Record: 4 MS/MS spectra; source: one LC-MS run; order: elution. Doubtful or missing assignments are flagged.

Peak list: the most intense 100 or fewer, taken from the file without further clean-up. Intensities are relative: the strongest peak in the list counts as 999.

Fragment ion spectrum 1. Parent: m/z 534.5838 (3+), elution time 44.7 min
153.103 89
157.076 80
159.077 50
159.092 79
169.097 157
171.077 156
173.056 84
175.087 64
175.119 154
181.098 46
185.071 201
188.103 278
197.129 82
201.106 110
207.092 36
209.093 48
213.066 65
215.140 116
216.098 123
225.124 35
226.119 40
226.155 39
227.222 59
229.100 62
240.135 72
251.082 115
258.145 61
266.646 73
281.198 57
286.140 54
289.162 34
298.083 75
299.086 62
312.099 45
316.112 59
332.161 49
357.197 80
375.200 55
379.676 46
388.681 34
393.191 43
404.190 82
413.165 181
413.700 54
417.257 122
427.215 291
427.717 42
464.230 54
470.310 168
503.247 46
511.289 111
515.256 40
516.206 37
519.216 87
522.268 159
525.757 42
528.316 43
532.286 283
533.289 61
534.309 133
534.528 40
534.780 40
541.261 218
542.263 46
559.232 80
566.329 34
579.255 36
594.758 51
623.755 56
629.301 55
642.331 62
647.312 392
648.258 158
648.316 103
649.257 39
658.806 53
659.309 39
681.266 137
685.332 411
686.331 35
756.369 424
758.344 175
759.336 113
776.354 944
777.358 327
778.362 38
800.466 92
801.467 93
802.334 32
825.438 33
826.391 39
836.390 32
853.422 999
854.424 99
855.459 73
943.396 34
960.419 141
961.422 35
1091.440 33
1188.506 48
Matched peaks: nothing assigned
Possible peptides: none found

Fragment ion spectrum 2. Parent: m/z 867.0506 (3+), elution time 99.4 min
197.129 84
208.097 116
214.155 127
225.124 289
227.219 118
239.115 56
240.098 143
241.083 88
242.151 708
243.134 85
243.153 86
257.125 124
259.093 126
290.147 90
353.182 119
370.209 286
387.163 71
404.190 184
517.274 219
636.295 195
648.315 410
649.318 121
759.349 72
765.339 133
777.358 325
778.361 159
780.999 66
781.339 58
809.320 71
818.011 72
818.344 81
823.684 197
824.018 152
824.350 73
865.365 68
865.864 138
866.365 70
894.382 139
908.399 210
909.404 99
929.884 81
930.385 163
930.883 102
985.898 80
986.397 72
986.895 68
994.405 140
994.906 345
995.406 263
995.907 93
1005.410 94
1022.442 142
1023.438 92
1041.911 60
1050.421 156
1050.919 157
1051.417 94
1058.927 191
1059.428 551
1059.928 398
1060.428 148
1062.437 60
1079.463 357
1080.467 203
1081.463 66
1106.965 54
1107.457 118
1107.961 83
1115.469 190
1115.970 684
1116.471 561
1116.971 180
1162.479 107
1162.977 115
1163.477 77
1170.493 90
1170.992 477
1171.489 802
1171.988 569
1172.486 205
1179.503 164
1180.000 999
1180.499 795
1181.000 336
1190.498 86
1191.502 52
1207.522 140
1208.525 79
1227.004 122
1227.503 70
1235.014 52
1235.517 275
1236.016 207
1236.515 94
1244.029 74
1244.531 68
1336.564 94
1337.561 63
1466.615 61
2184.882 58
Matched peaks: y2 (290.147); y3 (404.190); y4 (517.274); y5 (648.315); y6 (777.358); y7 (908.399); y8 (1022.442); y9 (1079.463); y10 (1207.522); y11 (1336.564); y14++ (865.365); y15++ (929.884); y16++ (994.405); y17++ (1058.927); y18++ (1115.469); y19++ (1179.503); b2 (242.151); b3 (370.209); y3-NH3 (387.163); y6-H2O (759.349); y8-NH3 (1005.410); y9-NH3 (1062.437); y10-NH3 (1190.498); y16-NH3++ (985.898); y17-NH3++ (1050.421); y18-NH3++ (1106.965); y19-H2O++ (1170.493); y19-NH3++ (1170.992); y20-NH3++ (1235.014); b2-NH3 (225.124); b3-NH3 (353.182); a2 (214.155); internal EE-H2O (241.083); internal LE (243.134); internal QQ (257.125); internal EE (259.093); b2 iso1 (243.153); y5 iso1 (649.318); y6 iso1 (778.361); y14++ iso1 (865.864); y14++ iso2 (866.365); y7 iso1 (909.404); y15++ iso1 (930.385); y15++ iso2 (930.883); y16-NH3++ iso1 (986.397); y16-NH3++ iso2 (986.895); y8 iso1 (1023.438); y17-NH3++ iso1 (1050.919); y17-NH3++ iso2 (1051.417); y9 iso1 (1080.467); y9 iso2 (1081.463); y18-NH3++ iso1 (1107.457); y18-NH3++ iso2 (1107.961); y19-NH3++ iso1 (1171.489); y19-NH3++ iso2 (1171.988); y19-NH3++ iso3 (1172.486); y10-NH3 iso1 (1191.502); y10 iso1 (1208.525); y11 iso1 (1337.561)
Possible peptides:
#1 IQQLEEELEEEQGNMEMLNDR plus a sodium ion in place of a proton (+21.982 Da), site not determined (90%)

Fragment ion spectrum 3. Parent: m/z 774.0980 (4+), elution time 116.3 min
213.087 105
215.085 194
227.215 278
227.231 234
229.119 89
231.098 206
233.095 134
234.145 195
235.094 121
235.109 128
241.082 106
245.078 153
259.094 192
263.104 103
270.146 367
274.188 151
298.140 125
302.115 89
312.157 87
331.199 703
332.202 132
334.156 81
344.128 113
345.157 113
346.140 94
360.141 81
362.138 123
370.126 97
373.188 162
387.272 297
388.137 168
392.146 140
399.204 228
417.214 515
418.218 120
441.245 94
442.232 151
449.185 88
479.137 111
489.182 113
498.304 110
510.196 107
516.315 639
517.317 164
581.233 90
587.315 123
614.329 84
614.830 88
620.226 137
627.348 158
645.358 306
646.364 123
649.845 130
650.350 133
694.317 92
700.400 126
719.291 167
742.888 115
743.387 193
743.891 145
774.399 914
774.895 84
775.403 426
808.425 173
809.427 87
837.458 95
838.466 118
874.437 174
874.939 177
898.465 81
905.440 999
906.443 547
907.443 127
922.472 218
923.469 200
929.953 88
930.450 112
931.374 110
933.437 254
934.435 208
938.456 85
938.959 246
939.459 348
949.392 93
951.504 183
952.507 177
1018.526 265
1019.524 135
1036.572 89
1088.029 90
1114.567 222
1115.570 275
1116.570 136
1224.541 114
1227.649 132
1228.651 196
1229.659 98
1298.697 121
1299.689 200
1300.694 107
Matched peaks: y2 (274.188); y3 (387.272); y4 (516.315); y5 (645.358); y6 (808.425); y7 (905.440); y8 (1018.526); y10 (1224.541); b2 (233.095); b3 (362.138); b5 (620.226); b6 (719.291); b8 (949.392); y4-H2O (498.304); y5-H2O (627.348); b2-H2O (215.085); b3-H2O (344.128); b8-H2O (931.374); internal TEE (360.141); internal EEE-H2O (370.126); internal EEE (388.137); internal TEEE (489.182); y4 iso1 (517.317); y5 iso1 (646.364); y6 iso1 (809.427); y7 iso1 (906.443); y7 iso2 (907.443); y8 iso1 (1019.524)
Possible peptides:
#1 MTEEEVETLLAGHEDANGC[+45.9877]IN[-17.0265]YEELVR (40%)

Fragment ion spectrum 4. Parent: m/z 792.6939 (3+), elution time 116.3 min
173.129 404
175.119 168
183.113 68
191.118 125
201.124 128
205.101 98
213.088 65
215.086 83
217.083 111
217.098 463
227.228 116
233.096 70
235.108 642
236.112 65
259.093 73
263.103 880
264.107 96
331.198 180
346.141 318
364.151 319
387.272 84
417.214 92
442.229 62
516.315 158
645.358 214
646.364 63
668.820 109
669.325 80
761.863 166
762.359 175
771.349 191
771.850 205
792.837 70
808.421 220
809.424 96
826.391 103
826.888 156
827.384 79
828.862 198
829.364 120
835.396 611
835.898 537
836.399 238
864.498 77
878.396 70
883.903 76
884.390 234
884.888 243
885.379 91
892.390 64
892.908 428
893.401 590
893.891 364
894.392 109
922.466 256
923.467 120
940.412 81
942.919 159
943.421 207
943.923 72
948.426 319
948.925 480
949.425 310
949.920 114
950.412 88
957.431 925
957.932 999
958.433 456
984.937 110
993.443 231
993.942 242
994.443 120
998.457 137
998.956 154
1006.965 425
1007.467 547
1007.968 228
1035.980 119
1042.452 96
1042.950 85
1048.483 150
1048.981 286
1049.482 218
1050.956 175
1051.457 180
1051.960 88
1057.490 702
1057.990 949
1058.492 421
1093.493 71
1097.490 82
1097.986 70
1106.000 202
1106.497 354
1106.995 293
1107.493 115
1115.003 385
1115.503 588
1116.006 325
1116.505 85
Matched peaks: nothing assigned
Possible peptides: no confident match

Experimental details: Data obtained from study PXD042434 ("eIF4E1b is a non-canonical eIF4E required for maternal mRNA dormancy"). The specimen is from Danio rerio. Anti-GFP agarose immunoprecipitation from oocyte or embryo lysates, on-bead tryptic digestion; nanoLC (PepMap C18, 120 min gradient) on Orbitrap Exploris 480 or Orbitrap Eclipse with FAIMS, data-dependent acquisition. The digestion used trypsin. MS/MS fragmentation: HCD.